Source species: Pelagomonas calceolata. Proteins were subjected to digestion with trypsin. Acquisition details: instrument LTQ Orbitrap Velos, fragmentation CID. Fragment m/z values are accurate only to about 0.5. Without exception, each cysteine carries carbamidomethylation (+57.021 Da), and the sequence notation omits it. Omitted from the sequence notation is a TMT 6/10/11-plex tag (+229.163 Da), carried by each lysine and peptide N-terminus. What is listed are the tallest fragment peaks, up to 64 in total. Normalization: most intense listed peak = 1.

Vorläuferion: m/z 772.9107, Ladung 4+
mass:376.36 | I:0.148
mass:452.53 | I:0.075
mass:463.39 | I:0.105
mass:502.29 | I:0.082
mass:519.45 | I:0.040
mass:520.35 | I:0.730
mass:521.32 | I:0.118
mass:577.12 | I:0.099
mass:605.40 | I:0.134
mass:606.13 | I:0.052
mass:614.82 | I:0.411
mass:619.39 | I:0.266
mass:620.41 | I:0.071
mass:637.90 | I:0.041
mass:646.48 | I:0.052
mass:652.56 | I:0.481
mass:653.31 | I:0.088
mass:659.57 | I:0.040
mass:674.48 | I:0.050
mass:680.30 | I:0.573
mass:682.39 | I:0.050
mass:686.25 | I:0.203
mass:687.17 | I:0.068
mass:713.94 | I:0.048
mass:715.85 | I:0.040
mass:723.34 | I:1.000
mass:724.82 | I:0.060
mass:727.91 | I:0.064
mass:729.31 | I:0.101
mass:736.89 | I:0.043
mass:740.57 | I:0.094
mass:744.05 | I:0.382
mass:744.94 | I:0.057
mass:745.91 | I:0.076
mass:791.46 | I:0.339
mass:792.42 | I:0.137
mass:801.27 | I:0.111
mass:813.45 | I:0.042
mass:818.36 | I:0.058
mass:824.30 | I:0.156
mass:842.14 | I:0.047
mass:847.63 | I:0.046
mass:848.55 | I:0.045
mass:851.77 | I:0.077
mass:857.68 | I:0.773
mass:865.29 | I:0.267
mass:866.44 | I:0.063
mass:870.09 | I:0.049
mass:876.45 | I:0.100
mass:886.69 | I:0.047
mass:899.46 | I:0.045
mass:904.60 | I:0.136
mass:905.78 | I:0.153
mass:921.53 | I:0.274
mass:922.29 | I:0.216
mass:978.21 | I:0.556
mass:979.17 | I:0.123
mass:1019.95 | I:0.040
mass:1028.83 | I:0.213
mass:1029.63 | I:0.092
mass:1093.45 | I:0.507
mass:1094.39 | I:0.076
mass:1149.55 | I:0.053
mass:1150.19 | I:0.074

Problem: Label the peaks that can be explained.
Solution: y1 +K 376.36, y2 +S 463.39, y3 +G 520.35, y4 +V 619.39, y6 +DG 791.46, y7 +I 904.60, b13++ 637.90, b15++ +VI 744.05, b16++ +N 801.27, b17++ +Q 865.29, b18++ +I 921.53, b19++ +L 978.21, b20++ +T 1028.83, b21++ +E 1093.45, b22++ +I 1149.55, b7-H2O 729.31, y3-H2O or b11++ 502.29, y3 M+1 521.32, y4 M+1 620.41, y6 M+1 792.42

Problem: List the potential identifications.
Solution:
1. GGSSGDGGGAADRVINQILTEIDGVGSK: 99%

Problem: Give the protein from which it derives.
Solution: Cell division cycle protein 48 (PECAL_2P16270, A0A8J2WV58), residues 577 to 604; the same sequence is also encoded elsewhere (other genes: 1).